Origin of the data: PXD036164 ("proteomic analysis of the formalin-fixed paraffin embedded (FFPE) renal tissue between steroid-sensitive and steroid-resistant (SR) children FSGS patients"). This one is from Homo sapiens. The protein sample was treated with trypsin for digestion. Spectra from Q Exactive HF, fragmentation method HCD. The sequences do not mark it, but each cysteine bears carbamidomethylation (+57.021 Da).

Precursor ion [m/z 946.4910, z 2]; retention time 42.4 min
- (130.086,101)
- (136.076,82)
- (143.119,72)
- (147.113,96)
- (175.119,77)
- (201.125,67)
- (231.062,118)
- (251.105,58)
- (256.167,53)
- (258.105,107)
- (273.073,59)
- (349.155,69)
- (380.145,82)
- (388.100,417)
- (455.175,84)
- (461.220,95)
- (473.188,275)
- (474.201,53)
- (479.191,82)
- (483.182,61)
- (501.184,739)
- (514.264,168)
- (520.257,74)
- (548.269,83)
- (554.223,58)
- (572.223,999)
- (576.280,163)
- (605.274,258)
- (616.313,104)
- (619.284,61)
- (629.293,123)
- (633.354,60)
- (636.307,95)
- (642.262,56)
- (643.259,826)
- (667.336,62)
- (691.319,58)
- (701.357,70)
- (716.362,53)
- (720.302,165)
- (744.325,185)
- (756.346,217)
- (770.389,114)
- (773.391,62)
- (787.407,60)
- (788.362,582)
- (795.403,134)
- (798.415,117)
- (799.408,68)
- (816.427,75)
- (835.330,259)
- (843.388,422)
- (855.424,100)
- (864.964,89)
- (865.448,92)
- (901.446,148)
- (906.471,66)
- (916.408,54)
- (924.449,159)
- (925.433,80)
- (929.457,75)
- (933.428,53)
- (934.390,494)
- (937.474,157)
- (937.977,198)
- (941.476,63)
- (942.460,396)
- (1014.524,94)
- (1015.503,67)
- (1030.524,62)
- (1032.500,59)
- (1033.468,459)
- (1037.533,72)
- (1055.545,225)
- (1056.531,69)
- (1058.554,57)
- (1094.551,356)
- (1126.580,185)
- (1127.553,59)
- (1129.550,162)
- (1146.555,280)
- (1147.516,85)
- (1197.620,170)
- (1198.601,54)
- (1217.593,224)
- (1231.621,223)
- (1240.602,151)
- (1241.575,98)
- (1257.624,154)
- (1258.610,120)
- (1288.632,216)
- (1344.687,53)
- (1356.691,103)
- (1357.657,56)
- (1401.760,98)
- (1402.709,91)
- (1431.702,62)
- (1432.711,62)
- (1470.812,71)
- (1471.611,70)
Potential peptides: unidentified